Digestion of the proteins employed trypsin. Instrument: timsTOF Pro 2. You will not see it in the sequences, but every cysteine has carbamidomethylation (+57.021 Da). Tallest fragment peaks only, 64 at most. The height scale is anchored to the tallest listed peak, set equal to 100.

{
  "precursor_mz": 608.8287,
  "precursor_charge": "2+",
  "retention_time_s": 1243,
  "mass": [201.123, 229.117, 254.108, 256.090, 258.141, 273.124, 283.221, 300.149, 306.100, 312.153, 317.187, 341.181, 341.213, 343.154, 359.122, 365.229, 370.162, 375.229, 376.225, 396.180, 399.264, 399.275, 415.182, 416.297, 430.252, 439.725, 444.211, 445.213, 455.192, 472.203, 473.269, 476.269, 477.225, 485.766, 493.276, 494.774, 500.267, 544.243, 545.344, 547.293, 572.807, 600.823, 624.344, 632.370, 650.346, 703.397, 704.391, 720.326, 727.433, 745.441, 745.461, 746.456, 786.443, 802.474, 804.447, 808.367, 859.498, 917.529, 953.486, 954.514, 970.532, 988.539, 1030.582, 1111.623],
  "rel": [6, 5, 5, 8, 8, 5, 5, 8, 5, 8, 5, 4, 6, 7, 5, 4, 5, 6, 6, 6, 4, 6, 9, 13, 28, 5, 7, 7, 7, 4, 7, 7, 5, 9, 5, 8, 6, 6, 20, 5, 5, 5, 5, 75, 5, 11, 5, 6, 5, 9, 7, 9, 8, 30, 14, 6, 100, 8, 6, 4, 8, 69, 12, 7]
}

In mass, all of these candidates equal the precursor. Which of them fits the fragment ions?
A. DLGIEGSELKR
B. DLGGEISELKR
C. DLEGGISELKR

Chosen: C (DLEGGISELKR). Matched ions (b and y): 6 for A, 8 for B and 12 for C.

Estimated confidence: 0.99
Peak identities:
m/z 859.498: y8
m/z 632.370: y5
m/z 988.539: y9
m/z 802.474: y7
m/z 430.252: y8++
m/z 545.344: y4
m/z 416.297: y3
m/z 415.182: b4
m/z 485.766: y9-H2O++
m/z 970.532: y9-H2O
m/z 494.774: y9++
m/z 745.461: y6
m/z 444.211: a5
m/z 201.123: a2
m/z 229.117: b2
m/z 472.203: b5